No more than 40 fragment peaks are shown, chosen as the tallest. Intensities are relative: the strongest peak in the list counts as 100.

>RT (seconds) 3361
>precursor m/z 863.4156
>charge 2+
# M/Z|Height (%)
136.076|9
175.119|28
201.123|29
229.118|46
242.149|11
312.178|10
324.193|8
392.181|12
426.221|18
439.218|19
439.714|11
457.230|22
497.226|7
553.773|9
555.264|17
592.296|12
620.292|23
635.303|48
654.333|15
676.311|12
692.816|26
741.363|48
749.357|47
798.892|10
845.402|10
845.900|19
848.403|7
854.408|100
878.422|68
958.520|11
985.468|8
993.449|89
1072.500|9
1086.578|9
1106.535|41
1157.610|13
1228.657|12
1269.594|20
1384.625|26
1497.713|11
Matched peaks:
| m/z | ion |
|---|---|
| 136.076 | imm Y |
| 175.119 | y(1) |
| 201.123 | a(2) |
| 229.118 | b(2) |
| 312.178 | y(2) |
| 324.193 | b(3)-H2O |
| 392.181 | int LDY |
| 426.221 | y(3) |
| 439.218 | b(4)-H2O |
| 439.714 | y(7)²⁺ |
| 457.230 | b(4) |
| 497.226 | y(8)²⁺ |
| 553.773 | y(9)²⁺ |
| 555.264 | y(4) |
| 592.296 | a(5) |
| 620.292 | b(5) |
| 635.303 | y(10)²⁺ |
| 654.333 | y(5) |
| 692.816 | y(11)²⁺ |
| 741.363 | y(6) |
| 749.357 | y(12)²⁺ |
| 798.892 | y(13)²⁺ |
| 848.403 | b(7) |
| 854.408 | precursor-H2O²⁺ |
| 878.422 | y(7) |
| 985.468 | b(8) |
| 993.449 | y(8) |
| 1072.500 | b(9) |
| 1106.535 | y(9) |
| 1269.594 | y(10) |
| 1384.625 | y(11) |
| 1497.713 | y(12) |
Candidates: {"EVLDYIDHSVENHR": "99%"}
Modifications: none; Chemical formula: C74H112N22O26; Share of listed intensity explained: 90%; Cleavages seen: 13 of 13; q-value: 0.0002; Species: Rattus norvegicus; Measured neutral mass: 1724.817 Da; Order not shown by the fragments: none
Likely co-fragmented peptide: LQQQAAQAAQELAVEK/2 at m/z 863.46, with b(2) 242.149, y(9) 958.520, y(10) 1086.578, y(11) 1157.610, y(12) 1228.657

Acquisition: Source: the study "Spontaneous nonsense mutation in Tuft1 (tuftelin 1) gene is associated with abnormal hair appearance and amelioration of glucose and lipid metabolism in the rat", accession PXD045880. Derived from Rattus norvegicus. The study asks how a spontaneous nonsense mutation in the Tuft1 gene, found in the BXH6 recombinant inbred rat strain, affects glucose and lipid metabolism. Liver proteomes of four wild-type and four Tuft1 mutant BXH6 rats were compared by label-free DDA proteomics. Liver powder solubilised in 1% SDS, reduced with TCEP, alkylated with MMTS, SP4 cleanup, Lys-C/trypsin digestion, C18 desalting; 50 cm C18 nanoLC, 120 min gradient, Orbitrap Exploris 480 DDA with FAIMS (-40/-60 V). Sample conditions: strain: BXH6 recombinant inbred; material: liver; genotype: Tuft1 nonsense mutant. Protein digestion was performed with trypsin. Mass spectrometer Orbitrap Exploris 480, fragmentation HCD.